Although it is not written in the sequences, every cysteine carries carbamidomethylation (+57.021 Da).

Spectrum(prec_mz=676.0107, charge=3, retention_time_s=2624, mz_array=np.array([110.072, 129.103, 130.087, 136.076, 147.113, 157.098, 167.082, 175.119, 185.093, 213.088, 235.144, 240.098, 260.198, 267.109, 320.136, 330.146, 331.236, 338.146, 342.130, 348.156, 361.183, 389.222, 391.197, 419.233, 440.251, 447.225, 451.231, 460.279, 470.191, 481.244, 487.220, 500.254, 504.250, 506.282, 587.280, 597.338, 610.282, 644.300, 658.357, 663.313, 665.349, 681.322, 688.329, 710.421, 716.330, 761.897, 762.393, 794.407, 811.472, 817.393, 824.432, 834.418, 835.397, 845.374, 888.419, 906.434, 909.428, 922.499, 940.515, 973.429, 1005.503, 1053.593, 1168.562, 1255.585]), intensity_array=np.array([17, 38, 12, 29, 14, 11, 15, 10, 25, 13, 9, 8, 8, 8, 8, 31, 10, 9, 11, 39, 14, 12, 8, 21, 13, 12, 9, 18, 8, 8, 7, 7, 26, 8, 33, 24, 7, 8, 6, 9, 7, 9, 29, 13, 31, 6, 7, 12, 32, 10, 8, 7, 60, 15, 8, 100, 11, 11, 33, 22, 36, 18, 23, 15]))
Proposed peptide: KIM(ox)DPDEQLETLHEALK
Estimated confidence: 99%
Runners-up: -
Monoisotopic mass: 2025.0089 Da
Precursor error: +0.7 ppm
Intensity explained: 40%
Backbone bonds with an ion: 13 of 16
Source protein: N-chimaerin (CHN1, P15882)
Residues the ladder does not order: K1-M3, P5-D6
Peak annotations: y1 at 147.113, y2 at 260.198, y3 at 331.236, y4 at 460.279, y5 at 597.338, y6 at 710.421, y7 at 811.472, y8 at 940.515, y9 at 1053.593, y13++ at 761.897, b3 at 389.222, b4 at 504.250, b6 at 716.330, b7 at 845.374, b8 at 973.429, b8++ at 487.220, y1-H2O at 129.103, y1-NH3 at 130.087, y8-H2O at 922.499, b4-CH4SO at 440.251, HEA-H2O internal at 320.136, HEA internal at 338.146, PDE internal at 342.130, LHEA internal at 451.231, PDEQ internal at 470.191, ETLH internal at 481.244, imm H at 110.072, y13++ 13C at 762.393

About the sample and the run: Material from Homo sapiens was analysed. Peptide fragmentation: HCD.